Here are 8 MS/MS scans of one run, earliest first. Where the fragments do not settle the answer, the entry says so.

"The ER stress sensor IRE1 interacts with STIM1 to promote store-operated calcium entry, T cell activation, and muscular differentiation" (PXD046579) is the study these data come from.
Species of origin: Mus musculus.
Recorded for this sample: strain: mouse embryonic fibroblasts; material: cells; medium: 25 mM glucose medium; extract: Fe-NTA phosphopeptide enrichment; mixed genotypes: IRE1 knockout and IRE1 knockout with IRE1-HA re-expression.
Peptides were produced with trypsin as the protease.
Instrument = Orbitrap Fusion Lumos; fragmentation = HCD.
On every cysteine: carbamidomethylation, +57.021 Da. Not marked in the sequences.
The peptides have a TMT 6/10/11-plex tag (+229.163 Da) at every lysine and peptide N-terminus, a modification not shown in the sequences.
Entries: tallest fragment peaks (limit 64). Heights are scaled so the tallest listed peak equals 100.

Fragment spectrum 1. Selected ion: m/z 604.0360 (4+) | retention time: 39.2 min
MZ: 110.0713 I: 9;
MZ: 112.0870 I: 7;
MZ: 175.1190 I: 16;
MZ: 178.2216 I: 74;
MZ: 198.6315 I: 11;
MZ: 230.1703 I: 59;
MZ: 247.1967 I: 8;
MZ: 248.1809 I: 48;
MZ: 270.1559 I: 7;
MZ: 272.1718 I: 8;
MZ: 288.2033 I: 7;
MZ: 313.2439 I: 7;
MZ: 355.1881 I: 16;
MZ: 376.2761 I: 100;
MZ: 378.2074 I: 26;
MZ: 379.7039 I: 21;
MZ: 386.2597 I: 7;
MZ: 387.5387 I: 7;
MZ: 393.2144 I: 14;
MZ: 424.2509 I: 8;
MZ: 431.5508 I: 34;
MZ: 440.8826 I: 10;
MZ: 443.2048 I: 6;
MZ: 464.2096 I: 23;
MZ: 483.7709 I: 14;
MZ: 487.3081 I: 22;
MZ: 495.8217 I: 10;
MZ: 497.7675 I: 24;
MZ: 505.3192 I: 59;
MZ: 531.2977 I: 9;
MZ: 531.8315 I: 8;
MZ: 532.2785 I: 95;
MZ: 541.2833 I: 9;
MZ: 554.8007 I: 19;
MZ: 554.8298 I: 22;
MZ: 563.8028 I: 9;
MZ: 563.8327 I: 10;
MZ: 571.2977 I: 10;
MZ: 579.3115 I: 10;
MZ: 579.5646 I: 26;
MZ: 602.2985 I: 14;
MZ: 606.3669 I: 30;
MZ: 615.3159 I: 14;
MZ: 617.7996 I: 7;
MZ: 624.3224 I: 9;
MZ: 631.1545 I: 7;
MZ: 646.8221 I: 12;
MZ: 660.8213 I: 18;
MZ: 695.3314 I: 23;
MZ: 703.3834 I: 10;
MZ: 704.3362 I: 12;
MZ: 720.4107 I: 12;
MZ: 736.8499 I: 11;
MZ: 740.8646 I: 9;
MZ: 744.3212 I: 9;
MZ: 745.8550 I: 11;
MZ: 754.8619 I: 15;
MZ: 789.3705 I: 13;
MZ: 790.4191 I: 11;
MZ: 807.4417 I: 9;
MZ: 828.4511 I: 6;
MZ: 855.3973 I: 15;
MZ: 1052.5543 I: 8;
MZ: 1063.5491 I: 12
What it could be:
- EQDRVHS(+79.97)PCSTSNTEK (95%)
Formula: C89[13C]8H160N27[15N]2O38PS
Precursor mass error: +0.1 ppm
Bonds covered: 8 of 15
Protein's organism: Mus musculus
Observed mass: 2412.115 Da
Peak labels: 110.0713 = Imm-H | 112.0870 = Imm-R-17 | 230.1703 = cleaved tag | 376.2761 = y1 | 379.7039 = b4^2 | 487.3081 = y2-18 | 497.7675 = b6^2 | 505.3192 = y2 | 532.2785 = b7-98^2 | 602.2985 = b3 | 606.3669 = y3 | 617.7996 = y9-18^2 | 660.8213 = b9-98^2 | 703.3834 = y4-17 | 704.3362 = b10-98^2 | 720.4107 = y4 | 744.3212 = b10-18^2 | 754.8619 = b11-98^2 | 790.4191 = y5-17 | 807.4417 = y5 | 855.3973 = b13-98^2 | 1063.5491 = b7-98

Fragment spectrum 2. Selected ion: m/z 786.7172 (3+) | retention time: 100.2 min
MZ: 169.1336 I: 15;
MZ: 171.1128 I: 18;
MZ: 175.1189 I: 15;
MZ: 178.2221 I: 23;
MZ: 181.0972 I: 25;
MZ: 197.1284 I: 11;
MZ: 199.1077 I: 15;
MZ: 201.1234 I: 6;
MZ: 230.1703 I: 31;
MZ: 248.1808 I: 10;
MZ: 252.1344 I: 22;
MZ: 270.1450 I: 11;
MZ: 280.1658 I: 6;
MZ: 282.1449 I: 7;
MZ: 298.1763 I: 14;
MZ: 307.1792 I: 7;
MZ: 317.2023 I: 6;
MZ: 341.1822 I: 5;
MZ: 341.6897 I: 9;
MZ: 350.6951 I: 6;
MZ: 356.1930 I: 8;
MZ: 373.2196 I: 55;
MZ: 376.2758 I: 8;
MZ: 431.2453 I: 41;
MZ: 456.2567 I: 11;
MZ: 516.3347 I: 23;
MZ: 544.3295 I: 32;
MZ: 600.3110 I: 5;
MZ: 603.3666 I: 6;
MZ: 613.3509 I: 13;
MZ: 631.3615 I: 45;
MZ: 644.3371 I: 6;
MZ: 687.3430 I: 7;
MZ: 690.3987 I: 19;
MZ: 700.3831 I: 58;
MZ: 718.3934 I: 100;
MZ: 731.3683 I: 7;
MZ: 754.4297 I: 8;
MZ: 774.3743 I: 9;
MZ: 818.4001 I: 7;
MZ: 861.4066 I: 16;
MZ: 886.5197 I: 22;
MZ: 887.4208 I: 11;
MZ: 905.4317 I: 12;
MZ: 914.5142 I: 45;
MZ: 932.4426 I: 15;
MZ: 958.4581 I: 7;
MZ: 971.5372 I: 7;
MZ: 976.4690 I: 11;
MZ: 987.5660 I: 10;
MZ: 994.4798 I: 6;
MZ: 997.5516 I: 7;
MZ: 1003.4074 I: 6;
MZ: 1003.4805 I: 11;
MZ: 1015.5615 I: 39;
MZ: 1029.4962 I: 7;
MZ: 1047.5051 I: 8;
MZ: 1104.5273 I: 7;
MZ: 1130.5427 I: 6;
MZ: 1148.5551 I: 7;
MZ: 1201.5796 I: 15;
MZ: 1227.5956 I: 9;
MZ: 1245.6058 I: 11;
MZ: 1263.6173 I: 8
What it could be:
- SNISSPVTPTAASSSSTT(+79.97)PTR (90%)
Formula: C91[13C]4H162N26[15N]O40P
Precursor mass error: -0.7 ppm
Bonds covered: 10 of 20
Observed mass: 2357.130 Da
Peak labels: 169.1336 = int. PV-28 | 171.1128 = int. TP-28 | 175.1189 = y1 | 181.0972 = int. TP-18 | 197.1284 = int. PV | 199.1077 = int. TP | 201.1234 = int. IS | 230.1703 = cleaved tag | 252.1344 = int. PTA-18 | 270.1450 = int. PTA | 280.1658 = int. PVT-18 | 298.1763 = int. PVT | 317.2023 = b1 | 341.1822 = int. PTAA | 356.1930 = y3-17 | 373.2196 = y3 | 431.2453 = b2 | 456.2567 = y4-98 | 516.3347 = a3 | 544.3295 = b3 | 603.3666 = a4 | 613.3509 = b4-18 | 631.3615 = b4 | 644.3371 = y6-98 | 690.3987 = a5 | 700.3831 = b5-18 | 718.3934 = b5 | 731.3683 = y7-98 | 818.4001 = y8-98 | 886.5197 = a7 | 905.4317 = y9-98 | 914.5142 = b7 | 976.4690 = y10-98 | 987.5660 = a8 | 997.5516 = b8-18 | 1003.4074 = y9 | 1015.5615 = b8 | 1047.5051 = y11-98 | 1148.5551 = y12-98 | 1245.6058 = y13-98

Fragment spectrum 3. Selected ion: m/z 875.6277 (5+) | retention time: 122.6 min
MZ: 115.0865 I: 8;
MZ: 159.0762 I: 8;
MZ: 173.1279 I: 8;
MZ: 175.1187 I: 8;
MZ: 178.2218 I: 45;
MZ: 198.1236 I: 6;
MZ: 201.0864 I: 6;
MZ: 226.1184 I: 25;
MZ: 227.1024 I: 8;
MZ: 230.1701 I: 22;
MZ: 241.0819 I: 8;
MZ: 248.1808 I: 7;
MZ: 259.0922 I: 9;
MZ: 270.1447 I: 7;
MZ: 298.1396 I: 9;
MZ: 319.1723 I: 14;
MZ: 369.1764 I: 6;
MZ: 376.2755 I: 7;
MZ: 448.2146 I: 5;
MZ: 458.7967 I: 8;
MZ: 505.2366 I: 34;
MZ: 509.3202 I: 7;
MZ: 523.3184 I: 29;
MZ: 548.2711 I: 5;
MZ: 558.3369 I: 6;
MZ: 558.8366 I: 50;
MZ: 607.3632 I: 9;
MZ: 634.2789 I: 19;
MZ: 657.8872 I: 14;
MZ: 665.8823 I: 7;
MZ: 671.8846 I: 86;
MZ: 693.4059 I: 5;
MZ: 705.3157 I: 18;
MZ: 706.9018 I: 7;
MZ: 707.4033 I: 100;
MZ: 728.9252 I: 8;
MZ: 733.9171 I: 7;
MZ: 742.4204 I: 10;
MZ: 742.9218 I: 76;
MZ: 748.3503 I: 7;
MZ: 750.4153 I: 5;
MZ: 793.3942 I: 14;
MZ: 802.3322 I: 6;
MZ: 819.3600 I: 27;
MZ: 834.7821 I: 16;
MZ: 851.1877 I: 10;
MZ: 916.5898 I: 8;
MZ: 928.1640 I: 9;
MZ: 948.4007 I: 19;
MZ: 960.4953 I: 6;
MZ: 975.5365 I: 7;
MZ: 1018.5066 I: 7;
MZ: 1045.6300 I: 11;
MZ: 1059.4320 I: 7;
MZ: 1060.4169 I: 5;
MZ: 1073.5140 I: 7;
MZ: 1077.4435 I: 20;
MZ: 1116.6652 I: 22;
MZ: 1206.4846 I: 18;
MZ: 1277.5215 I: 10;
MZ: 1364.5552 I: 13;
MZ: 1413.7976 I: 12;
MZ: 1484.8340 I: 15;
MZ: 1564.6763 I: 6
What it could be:
- SKIEEAPEAAPQPSQARPSS(+79.97)PISLSAEEENAEGEGSR (60%)
- SKIEEAPEAAPQPS(+79.97)QARPSSPISLSAEEENAEGEGSR (20%)
- SKIEEAPEAAPQPSQARPS(+79.97)SPISLSAEEENAEGEGSR (15%)
Same sequence; the site is what is uncertain.
Protein's organism: Mus musculus
Observed mass: 4373.102 Da
Peak labels (first sequence): 159.0762 = int. SA | 175.1187 = y1 | 198.1236 = int. PQ-28 | 201.0864 = int. EA | 226.1184 = int. PQ | 227.1024 = int. PE | 230.1701 = cleaved tag | 241.0819 = int. EE-18 | 259.0922 = int. EE | 298.1396 = int. EAP | 319.1723 = y3 | 369.1764 = int. APEA | 448.2146 = y4 | 458.7967 = b4^2 | 505.2366 = y5 | 523.3184 = b5^2 | 558.8366 = b6^2 | 607.3632 = b7^2 | 634.2789 = y6 | 671.8846 = b8^2 | 705.3157 = y7 | 707.4033 = b9^2 | 733.9171 = b10-18^2 | 742.9218 = b10^2 | 750.4153 = b17^3 | 802.3322 = y8-17 | 819.3600 = y8 | 916.5898 = b4 | 948.4007 = y9 | 1045.6300 = b5 | 1059.4320 = y10-18 | 1060.4169 = y10-17 | 1077.4435 = y10 | 1116.6652 = b6 | 1206.4846 = y11 | 1277.5215 = y12 | 1364.5552 = y13 | 1413.7976 = b9 | 1484.8340 = b10 | 1564.6763 = y15

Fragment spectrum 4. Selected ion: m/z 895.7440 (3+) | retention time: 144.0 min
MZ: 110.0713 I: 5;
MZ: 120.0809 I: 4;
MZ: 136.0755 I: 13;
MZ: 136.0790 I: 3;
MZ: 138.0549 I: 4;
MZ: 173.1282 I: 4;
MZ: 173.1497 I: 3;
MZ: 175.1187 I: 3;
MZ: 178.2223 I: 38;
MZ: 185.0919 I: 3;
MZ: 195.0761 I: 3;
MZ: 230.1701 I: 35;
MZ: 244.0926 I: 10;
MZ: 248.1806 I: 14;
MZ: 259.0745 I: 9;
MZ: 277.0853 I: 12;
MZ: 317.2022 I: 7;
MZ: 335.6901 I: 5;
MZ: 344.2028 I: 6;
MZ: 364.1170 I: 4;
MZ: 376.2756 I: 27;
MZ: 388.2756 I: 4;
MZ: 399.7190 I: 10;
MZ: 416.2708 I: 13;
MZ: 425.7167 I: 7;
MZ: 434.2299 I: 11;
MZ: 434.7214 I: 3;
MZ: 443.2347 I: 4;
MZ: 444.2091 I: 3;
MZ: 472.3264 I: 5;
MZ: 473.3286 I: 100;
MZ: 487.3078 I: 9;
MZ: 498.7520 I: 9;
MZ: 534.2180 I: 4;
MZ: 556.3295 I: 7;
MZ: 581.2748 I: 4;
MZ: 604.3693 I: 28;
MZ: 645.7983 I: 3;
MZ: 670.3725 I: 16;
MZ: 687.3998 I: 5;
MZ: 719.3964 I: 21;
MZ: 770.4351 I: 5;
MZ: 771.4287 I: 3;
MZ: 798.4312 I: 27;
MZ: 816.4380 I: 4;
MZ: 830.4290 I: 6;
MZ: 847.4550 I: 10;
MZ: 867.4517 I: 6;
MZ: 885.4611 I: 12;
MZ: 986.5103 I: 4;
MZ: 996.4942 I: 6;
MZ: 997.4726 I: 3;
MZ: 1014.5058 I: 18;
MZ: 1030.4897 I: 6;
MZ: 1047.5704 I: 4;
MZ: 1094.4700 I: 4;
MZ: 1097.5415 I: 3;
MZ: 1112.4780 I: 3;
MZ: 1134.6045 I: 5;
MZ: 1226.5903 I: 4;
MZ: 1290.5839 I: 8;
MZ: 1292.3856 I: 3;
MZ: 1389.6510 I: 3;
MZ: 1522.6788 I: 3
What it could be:
- SVAS(+79.97)NQSEM(+15.99)EYSSLQDMPK (99%)
Formula: C103[13C]8H180N25[15N]2O43PS2
Precursor mass error: -0.5 ppm
Bonds covered: 11 of 18
Protein's organism: Mus musculus
Observed mass: 2684.210 Da
Peak labels: 136.0755 = Imm-Y | 230.1701 = cleaved tag | 244.0926 = int. QD | 259.0745 = int. EM(+15.99)-18 | 277.0853 = int. EM(+15.99) | 317.2022 = b1 | 364.1170 = int. SEM(+15.99) | 376.2756 = y1 | 388.2756 = a2 | 416.2708 = b2 | 444.2091 = int. SLQD | 473.3286 = y2 | 487.3078 = b3 | 556.3295 = b4-98 | 604.3693 = y3 | 670.3725 = b5-98 | 719.3964 = y4 | 798.4312 = b6-98 | 830.4290 = y5-17 | 847.4550 = y5 | 885.4611 = b7-98 | 1014.5058 = b8-98 | 1047.5704 = y7 | 1094.4700 = b8-18 | 1112.4780 = b8 | 1134.6045 = y8 | 1290.5839 = b10-98

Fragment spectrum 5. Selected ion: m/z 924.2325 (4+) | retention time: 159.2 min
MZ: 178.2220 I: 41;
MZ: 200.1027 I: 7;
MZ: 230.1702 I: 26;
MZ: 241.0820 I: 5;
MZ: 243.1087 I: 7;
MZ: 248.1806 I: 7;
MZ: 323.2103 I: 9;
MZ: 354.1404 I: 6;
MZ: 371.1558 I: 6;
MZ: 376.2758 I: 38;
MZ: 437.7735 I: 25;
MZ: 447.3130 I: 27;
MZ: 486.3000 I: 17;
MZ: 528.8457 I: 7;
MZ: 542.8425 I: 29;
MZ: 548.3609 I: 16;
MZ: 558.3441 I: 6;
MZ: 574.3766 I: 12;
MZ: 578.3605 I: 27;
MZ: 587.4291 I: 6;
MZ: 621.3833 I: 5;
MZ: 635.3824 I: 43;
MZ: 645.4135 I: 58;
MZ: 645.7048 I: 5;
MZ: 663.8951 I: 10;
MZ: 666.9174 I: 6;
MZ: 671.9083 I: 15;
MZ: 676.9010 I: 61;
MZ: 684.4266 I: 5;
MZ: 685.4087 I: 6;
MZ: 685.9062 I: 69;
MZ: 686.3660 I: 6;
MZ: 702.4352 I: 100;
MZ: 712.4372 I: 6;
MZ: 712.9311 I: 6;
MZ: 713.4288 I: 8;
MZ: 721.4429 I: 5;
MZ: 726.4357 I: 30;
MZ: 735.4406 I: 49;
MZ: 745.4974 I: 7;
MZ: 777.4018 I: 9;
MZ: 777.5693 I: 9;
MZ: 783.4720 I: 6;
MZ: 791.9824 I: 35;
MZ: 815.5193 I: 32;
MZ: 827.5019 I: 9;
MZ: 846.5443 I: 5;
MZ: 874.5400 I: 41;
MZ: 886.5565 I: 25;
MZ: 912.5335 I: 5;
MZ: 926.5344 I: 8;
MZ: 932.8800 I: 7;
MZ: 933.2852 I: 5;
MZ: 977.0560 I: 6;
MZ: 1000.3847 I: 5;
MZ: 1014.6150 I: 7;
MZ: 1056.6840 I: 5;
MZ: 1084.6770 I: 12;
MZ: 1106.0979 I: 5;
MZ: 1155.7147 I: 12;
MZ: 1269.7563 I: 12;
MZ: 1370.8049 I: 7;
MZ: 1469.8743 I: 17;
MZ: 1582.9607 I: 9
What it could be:
- KSAEPLANTVLAS(+79.97)ETEEEGNAQALGPTAK (90%)
- KSAEPLANTVLASET(+79.97)EEEGNAQALGPTAK (10%)
Same sequence; the site is what is uncertain.
Formula: C147[13C]12H265N37[15N]3O57P
Precursor mass error: -3.0 ppm
Bonds covered: 19 of 28
Protein's organism: Mus musculus
Observed mass: 3692.901 Da
Peak labels (first sequence): 200.1027 = int. AQ | 230.1702 = cleaved tag | 243.1087 = int. GNA | 323.2103 = y4^2 | 376.2758 = y1 | 437.7735 = b4^2 | 447.3130 = y2 | 486.3000 = b5^2 | 542.8425 = b6^2 | 548.3609 = y3 | 578.3605 = b7^2 | 587.4291 = b1 | 635.3824 = b8^2 | 645.4135 = y4 | 676.9010 = b9-18^2 | 684.4266 = y5-18 | 685.4087 = y5-17 | 685.9062 = b9^2 | 702.4352 = y5 | 726.4357 = b10-18^2 | 735.4406 = b10^2 | 745.4974 = b3 | 783.4720 = b11-17^2 | 791.9824 = b11^2 | 815.5193 = y6 | 827.5019 = b12^2 | 846.5443 = a4 | 874.5400 = b4 | 886.5565 = y7 | 926.5344 = b14-98^2 | 977.0560 = b15-98^2 | 1014.6150 = y8 | 1056.6840 = a6 | 1084.6770 = b6 | 1106.0979 = b17-98^2 | 1155.7147 = b7 | 1269.7563 = b8 | 1370.8049 = b9 | 1469.8743 = b10 | 1582.9607 = b11

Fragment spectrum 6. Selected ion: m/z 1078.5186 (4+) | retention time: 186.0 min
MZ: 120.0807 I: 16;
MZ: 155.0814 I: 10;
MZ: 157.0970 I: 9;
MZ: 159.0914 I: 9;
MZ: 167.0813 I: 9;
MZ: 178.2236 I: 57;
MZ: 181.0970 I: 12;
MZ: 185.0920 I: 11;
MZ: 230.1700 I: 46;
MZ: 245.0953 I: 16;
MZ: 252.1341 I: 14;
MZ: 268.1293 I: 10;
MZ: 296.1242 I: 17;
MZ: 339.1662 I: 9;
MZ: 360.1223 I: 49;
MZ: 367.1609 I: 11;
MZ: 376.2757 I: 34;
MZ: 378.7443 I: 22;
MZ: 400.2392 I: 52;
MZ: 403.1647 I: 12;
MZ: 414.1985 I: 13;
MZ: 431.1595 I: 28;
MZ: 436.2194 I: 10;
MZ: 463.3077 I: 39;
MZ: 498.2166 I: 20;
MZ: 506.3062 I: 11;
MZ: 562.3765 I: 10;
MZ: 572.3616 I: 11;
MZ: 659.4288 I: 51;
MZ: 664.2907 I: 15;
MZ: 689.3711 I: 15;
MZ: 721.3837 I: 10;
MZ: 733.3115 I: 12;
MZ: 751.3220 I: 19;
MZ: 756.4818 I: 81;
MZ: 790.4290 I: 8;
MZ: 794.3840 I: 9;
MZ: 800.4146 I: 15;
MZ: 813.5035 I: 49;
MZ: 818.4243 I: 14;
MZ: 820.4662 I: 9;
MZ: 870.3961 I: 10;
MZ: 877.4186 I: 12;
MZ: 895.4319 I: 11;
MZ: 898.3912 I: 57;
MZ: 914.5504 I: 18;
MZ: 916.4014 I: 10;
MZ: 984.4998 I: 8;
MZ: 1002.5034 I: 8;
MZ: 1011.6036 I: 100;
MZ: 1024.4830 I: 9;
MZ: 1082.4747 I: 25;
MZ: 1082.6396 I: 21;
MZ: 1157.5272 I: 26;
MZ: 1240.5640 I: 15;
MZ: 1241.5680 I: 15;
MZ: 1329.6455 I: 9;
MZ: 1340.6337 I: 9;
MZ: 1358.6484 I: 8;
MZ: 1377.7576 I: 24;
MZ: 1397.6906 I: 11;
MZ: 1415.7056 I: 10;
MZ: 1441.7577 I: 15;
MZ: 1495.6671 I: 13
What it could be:
- TS(+79.97)PSSFPSPSTQPPGPSWTATFDTVPM(+15.99)DAPTGPPVSK (75%)
- T(+79.97)SPSSFPSPSTQPPGPSWTATFDTVPM(+15.99)DAPTGPPVSK (10%)
Same sequence; the site is what is uncertain.
Protein's organism: Mus musculus
Observed mass: 4310.045 Da
Peak labels (first sequence): 120.0807 = Imm-F | 155.0814 = int. PG | 157.0970 = int. PS-28 | 159.0914 = Imm-W | 167.0813 = int. PS-18 | 185.0920 = int. PS | 230.1700 = cleaved tag | 245.0953 = int. PM(+15.99) | 252.1341 = int. PPG | 339.1662 = int. PGPS | 360.1223 = int. PM(+15.99)D | 376.2757 = y1 | 378.7443 = y5^2 | 400.2392 = b2-98 | 414.1985 = int. PSTQ | 431.1595 = int. PM(+15.99)DA | 436.2194 = int. PPGPS | 463.3077 = y2 | 498.2166 = b2 | 506.3062 = y8^2 | 562.3765 = y3 | 659.4288 = y4 | 664.2907 = b4-18 | 721.3837 = y12^2 | 751.3220 = b5-18 | 756.4818 = y5 | 813.5035 = y6 | 818.4243 = b6-98 | 898.3912 = b6-18 | 914.5504 = y7 | 916.4014 = b6 | 1002.5034 = b8-98 | 1011.6036 = y8 | 1082.4747 = b8-18 | 1082.6396 = y9 | 1377.7576 = y12-64 | 1415.7056 = b12-98 | 1441.7577 = y12 | 1495.6671 = b12-18

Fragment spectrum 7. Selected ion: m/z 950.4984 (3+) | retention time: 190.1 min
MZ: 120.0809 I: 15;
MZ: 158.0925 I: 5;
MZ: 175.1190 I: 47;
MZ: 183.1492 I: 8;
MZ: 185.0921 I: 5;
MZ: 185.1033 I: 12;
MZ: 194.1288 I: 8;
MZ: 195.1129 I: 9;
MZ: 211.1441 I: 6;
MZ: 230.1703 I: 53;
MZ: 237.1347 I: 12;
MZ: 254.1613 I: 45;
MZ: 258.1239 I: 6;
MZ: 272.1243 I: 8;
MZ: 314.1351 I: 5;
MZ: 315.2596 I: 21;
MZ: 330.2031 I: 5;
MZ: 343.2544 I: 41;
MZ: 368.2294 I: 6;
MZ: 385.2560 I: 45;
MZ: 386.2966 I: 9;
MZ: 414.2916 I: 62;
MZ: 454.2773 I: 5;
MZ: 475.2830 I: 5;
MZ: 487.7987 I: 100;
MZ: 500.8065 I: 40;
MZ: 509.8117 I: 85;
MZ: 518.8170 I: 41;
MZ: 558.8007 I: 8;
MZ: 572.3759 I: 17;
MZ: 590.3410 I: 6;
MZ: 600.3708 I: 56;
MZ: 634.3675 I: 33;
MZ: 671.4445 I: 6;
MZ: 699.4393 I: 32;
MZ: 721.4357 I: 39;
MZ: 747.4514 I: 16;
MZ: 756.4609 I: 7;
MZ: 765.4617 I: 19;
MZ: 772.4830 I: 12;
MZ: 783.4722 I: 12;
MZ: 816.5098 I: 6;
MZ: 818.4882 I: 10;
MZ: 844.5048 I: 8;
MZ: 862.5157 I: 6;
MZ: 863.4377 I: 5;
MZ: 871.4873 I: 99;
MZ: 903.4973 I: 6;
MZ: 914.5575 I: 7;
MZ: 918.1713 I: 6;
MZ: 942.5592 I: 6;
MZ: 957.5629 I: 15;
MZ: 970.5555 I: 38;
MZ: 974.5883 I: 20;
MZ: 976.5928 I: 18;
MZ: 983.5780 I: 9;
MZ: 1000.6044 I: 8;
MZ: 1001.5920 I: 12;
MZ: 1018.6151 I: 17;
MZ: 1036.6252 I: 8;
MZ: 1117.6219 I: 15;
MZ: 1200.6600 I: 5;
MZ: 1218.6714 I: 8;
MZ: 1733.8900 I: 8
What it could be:
- LAWVGDVFTTTPTDPRPLTS(+79.97)PLR (98%)
Formula: C124[13C]4H203N31[15N]O39P
Precursor mass error: +0.2 ppm
Bonds covered: 13 of 22
Protein's organism: Mus musculus
Observed mass: 2848.473 Da
Peak labels: 120.0809 = Imm-F | 158.0925 = y1-17 | 175.1190 = y1 | 183.1492 = int. PL-28 | 211.1441 = int. PL | 230.1703 = cleaved tag | 254.1613 = int. PR | 258.1239 = int. AW | 272.1243 = int. VGD | 314.1351 = int. PTD | 315.2596 = a1 | 343.2544 = b1 | 368.2294 = y3-17 | 385.2560 = y3 | 386.2966 = a2 | 414.2916 = b2 | 454.2773 = y4-98 | 509.8117 = y9-98^2 | 558.8007 = y9^2 | 572.3759 = a3 | 600.3708 = b3 | 671.4445 = a4 | 699.4393 = b4 | 756.4609 = b5 | 765.4617 = y7-98 | 863.4377 = y7 | 871.4873 = b6 | 942.5592 = a7 | 970.5555 = b7 | 1018.6151 = y9-98 | 1117.6219 = b8 | 1200.6600 = b9-18 | 1218.6714 = b9 | 1733.8900 = b14

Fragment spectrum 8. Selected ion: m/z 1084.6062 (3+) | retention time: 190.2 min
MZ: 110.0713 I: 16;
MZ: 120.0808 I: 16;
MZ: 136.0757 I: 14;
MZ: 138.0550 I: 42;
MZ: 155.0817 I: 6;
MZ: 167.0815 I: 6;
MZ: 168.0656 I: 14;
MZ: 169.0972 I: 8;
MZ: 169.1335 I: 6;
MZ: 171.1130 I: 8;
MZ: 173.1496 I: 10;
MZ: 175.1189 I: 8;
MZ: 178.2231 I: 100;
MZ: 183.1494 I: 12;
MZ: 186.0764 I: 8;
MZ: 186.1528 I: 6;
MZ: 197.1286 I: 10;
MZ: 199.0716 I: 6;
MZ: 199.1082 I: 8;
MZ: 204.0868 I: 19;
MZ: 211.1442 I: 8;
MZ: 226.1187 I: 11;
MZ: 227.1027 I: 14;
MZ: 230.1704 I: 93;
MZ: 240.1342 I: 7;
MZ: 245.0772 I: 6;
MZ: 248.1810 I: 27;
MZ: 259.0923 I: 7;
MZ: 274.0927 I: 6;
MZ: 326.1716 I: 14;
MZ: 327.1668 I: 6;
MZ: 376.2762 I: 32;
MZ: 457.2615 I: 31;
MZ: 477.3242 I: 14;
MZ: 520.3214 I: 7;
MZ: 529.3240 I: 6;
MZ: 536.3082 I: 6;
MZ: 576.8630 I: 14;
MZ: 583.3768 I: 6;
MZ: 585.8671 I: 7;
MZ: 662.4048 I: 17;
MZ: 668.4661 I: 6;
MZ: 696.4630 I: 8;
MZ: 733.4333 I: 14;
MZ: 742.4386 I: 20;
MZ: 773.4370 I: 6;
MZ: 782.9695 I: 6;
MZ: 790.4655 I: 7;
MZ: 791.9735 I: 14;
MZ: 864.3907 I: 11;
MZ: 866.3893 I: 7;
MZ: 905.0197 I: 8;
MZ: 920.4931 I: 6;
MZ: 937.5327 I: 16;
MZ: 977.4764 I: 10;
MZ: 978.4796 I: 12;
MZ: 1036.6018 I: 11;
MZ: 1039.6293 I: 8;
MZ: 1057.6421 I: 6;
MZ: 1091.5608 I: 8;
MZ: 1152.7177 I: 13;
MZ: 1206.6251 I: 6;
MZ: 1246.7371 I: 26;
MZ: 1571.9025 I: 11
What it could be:
- TGS(+79.97)PGAKIPFSVPEVPLVFQGQTK (75%)
- T(+79.97)GSPGAKIPFSVPEVPLVFQGQTK (15%)
- TGSPGAKIPFS(+79.97)VPEVPLVFQGQTK (5%)
Same sequence; the site is what is uncertain.
Protein's organism: Mus musculus
Observed mass: 3250.797 Da
Peak labels (first sequence): 120.0808 = Imm-F | 226.1187 = int. PGA | 230.1704 = cleaved tag | 326.1716 = int. VPE | 376.2762 = y1 | 457.2615 = b3-98 | 477.3242 = y2 | 520.3214 = b7-98^2 | 536.3082 = int. PEVPL | 576.8630 = b8-98^2 | 583.3768 = int. PGAK | 662.4048 = y4 | 696.4630 = int. PGAKI | 742.4386 = b11-98^2 | 773.4370 = y5-17 | 790.4655 = y5 | 791.9735 = b12-98^2 | 905.0197 = b14-98^2 | 937.5327 = y6 | 1036.6018 = y7 | 1039.6293 = b7-98 | 1152.7177 = b8-98 | 1246.7371 = y9 | 1571.9025 = y12